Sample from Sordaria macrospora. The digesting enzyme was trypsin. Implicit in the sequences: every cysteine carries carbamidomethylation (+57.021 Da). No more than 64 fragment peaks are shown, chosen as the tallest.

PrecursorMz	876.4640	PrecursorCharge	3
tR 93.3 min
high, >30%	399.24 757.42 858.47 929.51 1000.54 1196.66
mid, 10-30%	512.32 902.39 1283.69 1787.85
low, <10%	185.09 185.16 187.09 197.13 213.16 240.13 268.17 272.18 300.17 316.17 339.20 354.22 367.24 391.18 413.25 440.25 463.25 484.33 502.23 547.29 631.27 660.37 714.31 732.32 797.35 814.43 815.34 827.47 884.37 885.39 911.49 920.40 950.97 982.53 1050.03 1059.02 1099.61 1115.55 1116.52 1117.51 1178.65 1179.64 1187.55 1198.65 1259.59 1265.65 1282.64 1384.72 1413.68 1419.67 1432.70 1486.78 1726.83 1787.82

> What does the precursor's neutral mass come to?
Taking the proton mass 1.00728 off the m/z and then multiplying by 3 gives 2626.370 Da.

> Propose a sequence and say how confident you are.
#1 VLWLPAFGEETTSPVAATPIRPSTS [99%]

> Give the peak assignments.
- 185.09: internal-SP
- 185.16: a2
- 197.13: internal-PV
- 213.16: b2
- 268.17: internal-PVA
- 272.18: internal-LW-CO
- 300.17: internal-LW
- 316.17: internal-PAF
- 339.20: internal-PVAA
- 367.24: internal-PIR
- 391.18: y4
- 399.24: b3
- 413.25: internal-LWL
- 440.25: internal-PVAAT
- 484.33: a4
- 502.23: internal-PAFGE
- 512.32: b4
- 547.29: y5
- 631.27: internal-PAFGEE
- 660.37: y6
- 757.42: y7
- 858.47: y8
- 911.49: y9-H2O
- 929.51: y9
- 982.53: y10-H2O
- 1000.54: y10
- 1099.61: y11
- 1178.65: y12-H2O
- 1179.64: y12-NH3
- 1196.66: y12
- 1283.69: y13
- 1726.83: y17-NH3

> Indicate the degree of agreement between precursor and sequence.
+2.2 ppm, based on a calculated m/z of 876.4620.